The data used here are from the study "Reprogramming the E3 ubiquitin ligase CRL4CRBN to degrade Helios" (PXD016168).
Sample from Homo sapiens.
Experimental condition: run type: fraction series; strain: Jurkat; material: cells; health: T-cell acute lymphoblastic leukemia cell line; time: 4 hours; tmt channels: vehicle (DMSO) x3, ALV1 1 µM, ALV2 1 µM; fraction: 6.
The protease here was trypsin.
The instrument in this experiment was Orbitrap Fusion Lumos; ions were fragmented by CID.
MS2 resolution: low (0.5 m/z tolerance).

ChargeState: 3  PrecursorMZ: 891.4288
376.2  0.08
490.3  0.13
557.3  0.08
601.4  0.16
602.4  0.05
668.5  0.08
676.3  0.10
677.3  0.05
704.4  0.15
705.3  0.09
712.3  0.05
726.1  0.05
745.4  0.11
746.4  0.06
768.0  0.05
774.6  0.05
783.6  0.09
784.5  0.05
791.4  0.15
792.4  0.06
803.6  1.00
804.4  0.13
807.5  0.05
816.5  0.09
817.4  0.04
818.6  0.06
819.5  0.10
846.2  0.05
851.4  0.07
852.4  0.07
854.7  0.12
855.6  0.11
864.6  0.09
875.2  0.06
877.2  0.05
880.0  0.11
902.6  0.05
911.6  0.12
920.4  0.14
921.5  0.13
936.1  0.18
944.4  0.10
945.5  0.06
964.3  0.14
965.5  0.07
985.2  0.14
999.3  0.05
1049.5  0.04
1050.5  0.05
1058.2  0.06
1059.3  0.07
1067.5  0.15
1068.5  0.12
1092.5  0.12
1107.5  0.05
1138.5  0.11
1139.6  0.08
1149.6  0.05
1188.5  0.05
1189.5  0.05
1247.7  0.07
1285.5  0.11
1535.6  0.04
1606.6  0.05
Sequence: (+229.16)-DVLGMAQDEM(+15.99)AQAFEDWNK(+229.16)
Confidence: 99%
Error: -0.7 ppm | Intensity explained: 50% | Measured neutral mass: 2671.265 Da
Fragment ions:
y1	376.2
y2	490.3
b3	557.3
y3	676.3
y3 M+1	677.3
b5	745.4
b5 M+1	746.4
b12^2+	768.0
y4	791.4
y4 M+1	792.4
b13^2+	803.6
y11^2+	807.5
b6	816.5
b6 M+1	817.4
y5	920.4
b7	944.4
b7 M+1	945.5
y14^2+	964.3
y6-17	1050.5
y6	1067.5
y6 M+1	1068.5
b17^2+	1092.5
y7	1138.5
y7 M+1	1139.6
b9	1188.5